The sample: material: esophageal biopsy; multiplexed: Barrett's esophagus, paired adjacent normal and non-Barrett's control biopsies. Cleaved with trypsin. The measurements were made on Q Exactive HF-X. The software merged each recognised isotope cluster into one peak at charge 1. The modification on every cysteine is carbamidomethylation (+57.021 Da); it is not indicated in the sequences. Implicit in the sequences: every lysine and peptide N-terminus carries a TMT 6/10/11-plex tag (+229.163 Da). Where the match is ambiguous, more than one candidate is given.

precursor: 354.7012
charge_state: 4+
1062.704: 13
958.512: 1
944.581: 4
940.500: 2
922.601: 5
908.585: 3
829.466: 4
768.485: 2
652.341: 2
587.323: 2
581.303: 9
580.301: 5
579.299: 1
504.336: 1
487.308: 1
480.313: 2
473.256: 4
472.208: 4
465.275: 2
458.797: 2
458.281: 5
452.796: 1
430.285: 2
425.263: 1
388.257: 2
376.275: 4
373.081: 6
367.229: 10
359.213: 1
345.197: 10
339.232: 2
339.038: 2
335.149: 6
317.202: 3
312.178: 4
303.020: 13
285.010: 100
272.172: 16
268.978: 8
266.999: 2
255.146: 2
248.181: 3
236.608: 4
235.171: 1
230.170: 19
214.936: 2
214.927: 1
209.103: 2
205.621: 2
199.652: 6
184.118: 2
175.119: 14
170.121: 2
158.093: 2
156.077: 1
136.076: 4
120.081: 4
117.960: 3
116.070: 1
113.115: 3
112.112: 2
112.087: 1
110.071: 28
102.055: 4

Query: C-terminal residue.
Arginine, symbol R.

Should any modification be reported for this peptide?
Modifications to report: none.

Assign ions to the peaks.
175.12 y1 +R
335.15 y2 +C
472.21 y3 +H
236.61 y3^2+
829.47 y4 +K
958.51 y5 +E
345.20 b1 +D
458.28 b2 +L
587.32 b3 +E
944.58 b4 +K
158.09 y1-NH3
940.50 y5-H2O
317.20 a1
430.29 a2
102.06 imm E
110.07 imm H
112.09 imm R-NH3
230.17 intact tag

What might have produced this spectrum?
DLEKHCR (almost certain, 99%)

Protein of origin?
Cyclin-dependent kinase inhibitor 1B (CDKN1B, P46527), residues 44 to 50.